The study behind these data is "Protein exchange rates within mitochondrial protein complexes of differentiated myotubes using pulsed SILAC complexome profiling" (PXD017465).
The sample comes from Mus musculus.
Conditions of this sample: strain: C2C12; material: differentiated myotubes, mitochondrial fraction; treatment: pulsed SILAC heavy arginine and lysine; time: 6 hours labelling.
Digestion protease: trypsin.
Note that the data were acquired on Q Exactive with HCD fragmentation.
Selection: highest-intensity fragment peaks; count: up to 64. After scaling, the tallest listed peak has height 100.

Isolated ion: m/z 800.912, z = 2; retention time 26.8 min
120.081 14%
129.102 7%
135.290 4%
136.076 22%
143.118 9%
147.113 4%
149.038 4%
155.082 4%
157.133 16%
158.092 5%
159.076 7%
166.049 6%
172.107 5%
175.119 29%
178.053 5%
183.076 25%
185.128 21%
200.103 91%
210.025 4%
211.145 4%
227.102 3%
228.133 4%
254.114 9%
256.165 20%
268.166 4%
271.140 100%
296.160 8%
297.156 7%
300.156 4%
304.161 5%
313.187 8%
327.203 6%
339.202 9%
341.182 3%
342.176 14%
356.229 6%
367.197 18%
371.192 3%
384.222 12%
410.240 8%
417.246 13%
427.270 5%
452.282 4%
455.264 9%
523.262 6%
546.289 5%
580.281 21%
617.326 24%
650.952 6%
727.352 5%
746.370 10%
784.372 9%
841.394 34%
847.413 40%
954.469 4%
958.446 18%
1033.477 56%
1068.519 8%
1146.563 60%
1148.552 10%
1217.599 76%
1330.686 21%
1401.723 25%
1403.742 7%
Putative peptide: AQALAIE[Carbamidomethyl]TEAELER, probability 90%
Elemental formula: C67H113N19O26 | Monoisotopic mass: 1599.8104 Da | Backbone bonds with an ion: 12 of 13 | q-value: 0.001 | Precursor neutral mass: 1599.809 Da
Peaks accounted for: 157.133 = int. AL-CO | 158.092 = y1-NH3 | 172.107 = a2 | 175.119 = y1 | 183.076 = b2-NH3 | 185.128 = int. AL | 200.103 = b2 | 254.114 = b3-NH3 | 256.165 = int. ALA | 271.140 = b3 | 300.156 = int. IE[Carbamidomethyl] | 304.161 = y2 | 313.187 = int. QAL | 356.229 = a4 | 367.197 = b4-NH3 | 371.192 = int. AIE[Carbamidomethyl] | 384.222 = b4 | 417.246 = y3 | 455.264 = b5 | 546.289 = y4 | 617.326 = y5 | 746.370 = y6 | 847.413 = y7 | 1033.477 = y8 | 1146.563 = y9 | 1217.599 = y10 | 1330.686 = y11 | 1401.723 = y12